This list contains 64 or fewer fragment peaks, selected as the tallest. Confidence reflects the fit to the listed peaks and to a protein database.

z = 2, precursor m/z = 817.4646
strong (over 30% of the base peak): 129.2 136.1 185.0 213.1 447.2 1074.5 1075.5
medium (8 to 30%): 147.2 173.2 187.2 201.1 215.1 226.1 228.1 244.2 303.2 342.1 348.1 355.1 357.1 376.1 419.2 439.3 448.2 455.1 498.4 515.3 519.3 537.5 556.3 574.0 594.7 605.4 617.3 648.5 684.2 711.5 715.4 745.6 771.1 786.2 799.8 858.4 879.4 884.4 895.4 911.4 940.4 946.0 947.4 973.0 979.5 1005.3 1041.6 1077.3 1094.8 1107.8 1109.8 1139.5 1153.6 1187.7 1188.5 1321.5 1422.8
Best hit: VIYALPMLTIKEDK
ID confidence: good, 90%
Formula: C76H128N16O21S | Mass error: -0.9 ppm | Matched intensity: 40% | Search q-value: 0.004 | Organism: Xenopus laevis | Order not shown by the fragments: V1-I2, P6-I10, K11-D13
Interpreted peaks:
- 147.2: y1
- 519.3: y4
- 1074.5: y9
- 1187.7: y10
- 711.5: y12++
- 213.1: b2
- 376.1: b3
- 447.2: b4
- 129.2: y1-H2O
- 715.4: y6-H2O
- 185.0: a2
- 348.1: a3
- 419.2: a4
- 136.1: Imm-Y
- 1075.5: y9 13C

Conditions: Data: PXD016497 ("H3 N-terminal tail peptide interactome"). The sample analysed here came from Xenopus laevis. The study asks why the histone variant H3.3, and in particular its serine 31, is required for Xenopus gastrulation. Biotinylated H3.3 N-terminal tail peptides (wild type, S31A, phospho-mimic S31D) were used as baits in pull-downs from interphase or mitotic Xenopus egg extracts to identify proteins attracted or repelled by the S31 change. Experimental condition: material: egg extract; extract: biotinylated H3.3 N-terminal tail peptide pull-down, streptavidin beads. Proteins were cut into peptides with trypsin. MS instrument: Orbitrap Fusion | fragmentation: HCD. Fragment tolerance: 0.5 m/z.